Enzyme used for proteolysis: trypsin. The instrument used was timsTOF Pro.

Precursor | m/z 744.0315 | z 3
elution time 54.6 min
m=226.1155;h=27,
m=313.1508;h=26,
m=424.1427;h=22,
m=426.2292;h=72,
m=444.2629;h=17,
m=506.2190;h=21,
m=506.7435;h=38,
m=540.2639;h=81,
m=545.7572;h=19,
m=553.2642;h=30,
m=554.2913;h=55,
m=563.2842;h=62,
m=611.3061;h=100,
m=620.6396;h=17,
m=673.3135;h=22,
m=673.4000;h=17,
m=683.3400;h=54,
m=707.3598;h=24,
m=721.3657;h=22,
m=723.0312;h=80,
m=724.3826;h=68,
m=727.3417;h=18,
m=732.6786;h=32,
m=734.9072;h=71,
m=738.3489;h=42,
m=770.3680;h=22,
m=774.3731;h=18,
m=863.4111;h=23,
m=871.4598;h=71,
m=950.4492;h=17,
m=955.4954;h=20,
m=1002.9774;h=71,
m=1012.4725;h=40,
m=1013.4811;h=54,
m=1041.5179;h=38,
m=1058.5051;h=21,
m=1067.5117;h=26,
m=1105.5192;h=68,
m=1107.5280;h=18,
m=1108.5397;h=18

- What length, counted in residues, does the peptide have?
  The peptide is 19 residues long.

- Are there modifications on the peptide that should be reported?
  Yes. Modification(s): oxidation on M12.

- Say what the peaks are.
  540.2639 y4, 611.3061 y5, 724.3826 y6, 871.4598 y7, 1105.5192 y9, 553.2642 y9++, 774.3731 y13++, 1002.9774 y17++, 226.1155 b2, 313.1508 b3, 426.2292 b4, 554.2913 b5, 683.3400 b6, 770.3680 b7, 1012.4725 b9, 707.3598 y6-NH3, 1041.5179 y9-CH4SO, 950.4492 y16-H2O++, 1058.5051 y18-NH3++, 1107.5280 b10-H2O, 1108.5397 b10-NH3, 738.3489 p-NH3+++

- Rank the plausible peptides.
  PQSIQESQNLSM[+15.9949]FLANHNR
Confidence: very high

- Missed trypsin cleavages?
  Missed sites: 0.

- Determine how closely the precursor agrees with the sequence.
  The theoretical m/z is 744.0272, which gives an error of +5.8 ppm.